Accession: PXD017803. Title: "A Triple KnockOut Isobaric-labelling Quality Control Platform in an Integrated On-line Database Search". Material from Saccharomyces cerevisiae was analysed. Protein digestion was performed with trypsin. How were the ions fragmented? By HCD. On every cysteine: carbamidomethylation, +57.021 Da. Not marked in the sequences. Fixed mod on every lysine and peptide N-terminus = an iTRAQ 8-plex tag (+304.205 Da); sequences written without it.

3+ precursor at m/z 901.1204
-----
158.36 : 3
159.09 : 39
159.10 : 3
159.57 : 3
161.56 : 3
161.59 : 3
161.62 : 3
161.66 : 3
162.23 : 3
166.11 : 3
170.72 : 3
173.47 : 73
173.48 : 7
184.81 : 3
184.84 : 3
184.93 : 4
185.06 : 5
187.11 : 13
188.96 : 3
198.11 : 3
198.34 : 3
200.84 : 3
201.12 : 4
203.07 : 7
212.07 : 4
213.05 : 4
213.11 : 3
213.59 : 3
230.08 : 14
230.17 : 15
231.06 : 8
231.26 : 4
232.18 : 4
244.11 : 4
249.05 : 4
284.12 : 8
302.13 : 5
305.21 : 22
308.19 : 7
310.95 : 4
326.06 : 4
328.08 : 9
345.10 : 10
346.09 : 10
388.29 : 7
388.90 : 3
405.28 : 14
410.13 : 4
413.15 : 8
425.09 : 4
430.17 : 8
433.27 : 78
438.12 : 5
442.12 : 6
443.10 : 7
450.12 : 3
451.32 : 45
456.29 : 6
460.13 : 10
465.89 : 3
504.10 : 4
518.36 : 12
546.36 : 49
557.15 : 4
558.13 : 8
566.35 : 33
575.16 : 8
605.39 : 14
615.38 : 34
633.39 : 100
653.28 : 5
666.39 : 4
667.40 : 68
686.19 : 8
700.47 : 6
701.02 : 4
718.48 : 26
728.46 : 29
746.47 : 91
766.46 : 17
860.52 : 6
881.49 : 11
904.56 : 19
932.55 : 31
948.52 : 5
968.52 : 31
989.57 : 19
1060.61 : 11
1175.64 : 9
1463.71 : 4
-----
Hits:
* QLSLWGADNDDDVSDVTDK: 99%
Modifications: only the fixed ones
Molecular formula: C101[13C]14H181N29[15N]2O43
Precursor error: +2.0 ppm
Bond coverage: 14 of 18
Source protein: Sphingolipid long chain base-responsive protein LSP1 (LSP1, Q12230)
Measured neutral mass: 2700.339 Da
Peak annotations: imm W at 159.09; internal-SD-18 at 185.06; internal-VS at 187.11; internal-LS at 201.12; internal-SD at 203.07; internal-DN at 230.08; internal-DD at 231.06; internal-WG at 244.11; internal-DVS-18 at 284.12; internal-DVS at 302.13; tag ion at 305.21; internal-DND at 345.10; internal-DDD at 346.09; a(1) at 405.28; internal-WGAD at 430.17; b(1) at 433.27; y(1) at 451.32; internal-DNDD at 460.13; a(2) at 518.36; b(2) at 546.36; y(2) at 566.35; a(3) at 605.39; b(3)-18 at 615.38; b(3) at 633.39; y(3) at 667.40; a(4) at 718.48; b(4)-18 at 728.46; b(4) at 746.47; y(4) at 766.46; y(5) at 881.49; a(5) at 904.56; b(5) at 932.55; y(6) at 968.52; b(6) at 989.57; b(7) at 1060.61; b(8) at 1175.64